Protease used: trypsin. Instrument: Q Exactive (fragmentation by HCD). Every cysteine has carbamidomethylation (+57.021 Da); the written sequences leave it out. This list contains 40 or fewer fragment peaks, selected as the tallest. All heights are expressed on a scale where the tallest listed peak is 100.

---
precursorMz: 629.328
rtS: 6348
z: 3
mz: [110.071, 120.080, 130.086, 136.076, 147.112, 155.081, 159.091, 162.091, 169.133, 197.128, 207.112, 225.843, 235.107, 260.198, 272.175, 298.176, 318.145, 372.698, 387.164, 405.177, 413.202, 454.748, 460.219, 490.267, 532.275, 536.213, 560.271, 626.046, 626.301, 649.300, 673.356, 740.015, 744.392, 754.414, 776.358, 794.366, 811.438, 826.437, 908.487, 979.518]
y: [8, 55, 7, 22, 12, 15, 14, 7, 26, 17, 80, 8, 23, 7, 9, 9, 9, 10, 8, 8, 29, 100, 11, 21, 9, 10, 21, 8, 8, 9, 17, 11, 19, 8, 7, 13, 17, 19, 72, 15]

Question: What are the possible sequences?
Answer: SFPVTDFIAPGYSMIIK
Probability: 0.99

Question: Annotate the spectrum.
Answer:
  120.080 Imm-F
  130.086 y1-NH3
  136.076 Imm-Y
  147.112 y1
  155.081 internal PG
  169.133 internal PV-CO
  197.128 internal PV
  207.112 a2
  235.107 b2
  260.198 y2
  298.176 internal PVT
  318.145 internal PGY
  405.177 internal PGYS
  413.202 internal PVTD
  454.748 y8²⁺
  490.267 y9²⁺
  532.275 b5
  536.213 internal PGYSM
  560.271 internal PVTDF
  649.300 internal PGYSMI
  673.356 internal PVTDFI
  754.414 y6
  776.358 b7-H2O
  794.366 b7
  811.438 y7
  826.437 y15²⁺
  908.487 y8
  979.518 y9

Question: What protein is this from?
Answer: Bromodomain-containing protein 7 (BRD7, Q9NPI1), residues 157 to 173.